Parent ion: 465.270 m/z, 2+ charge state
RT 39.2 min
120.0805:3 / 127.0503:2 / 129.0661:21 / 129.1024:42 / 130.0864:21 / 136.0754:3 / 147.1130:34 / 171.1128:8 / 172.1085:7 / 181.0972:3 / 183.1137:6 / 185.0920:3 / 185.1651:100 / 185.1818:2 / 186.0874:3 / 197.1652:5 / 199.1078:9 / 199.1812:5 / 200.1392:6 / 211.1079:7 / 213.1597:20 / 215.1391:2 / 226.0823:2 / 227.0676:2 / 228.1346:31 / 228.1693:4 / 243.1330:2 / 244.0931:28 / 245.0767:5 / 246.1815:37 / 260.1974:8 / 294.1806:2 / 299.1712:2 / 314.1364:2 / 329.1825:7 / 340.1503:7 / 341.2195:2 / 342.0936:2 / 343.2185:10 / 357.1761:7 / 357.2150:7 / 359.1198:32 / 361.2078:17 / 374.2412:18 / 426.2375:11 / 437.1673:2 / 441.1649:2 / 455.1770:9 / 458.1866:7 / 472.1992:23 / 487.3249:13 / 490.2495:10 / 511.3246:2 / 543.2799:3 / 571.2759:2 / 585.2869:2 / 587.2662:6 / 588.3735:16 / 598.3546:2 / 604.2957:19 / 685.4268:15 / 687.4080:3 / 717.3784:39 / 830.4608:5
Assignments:
- y1 +K, 147.1130
- y2 +V, 246.1815
- y3 +D, 361.2078
- y4 +E, 490.2495
- y5 +N, 604.2957
- y6 +L, 717.3784
- y7 +I, 830.4608
- b2 +VI, 213.1597
- y1-H2O, 129.1024
- y1-NH3, 130.0864
- y2-H2O, 228.1693
- y5-NH3, 587.2662
- a2, 185.1651
- int LN-CO, 200.1392
- int NE-H2O, 226.0823
- int ED-H2O, 227.0676
- int LN, 228.1346
- int NE, 244.0931
- int ED, 245.0767
- int ILN, 341.2195
- int LNE, 357.1761
- int NED, 359.1198
- int NEDV, 458.1866
Candidates, best first:
#1 VILNEDVK (prob. 99%)
PTMs: none | Calculated mass: 928.5229 Da | Source protein: Large ribosomal subunit protein bL9 (rplI, Q73M35) | Location: 3-10 | Precursor neutral mass: 928.525 Da

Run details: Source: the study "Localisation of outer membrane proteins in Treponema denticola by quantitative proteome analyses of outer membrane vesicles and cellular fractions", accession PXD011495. Sample organism: Treponema denticola ATCC 35405. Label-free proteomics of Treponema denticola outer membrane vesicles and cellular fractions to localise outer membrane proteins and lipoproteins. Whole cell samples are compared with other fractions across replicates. Experimental condition: strain: ATCC 35405. Digestion: trypsin. Which instrument and fragmentation? Q Exactive and HCD.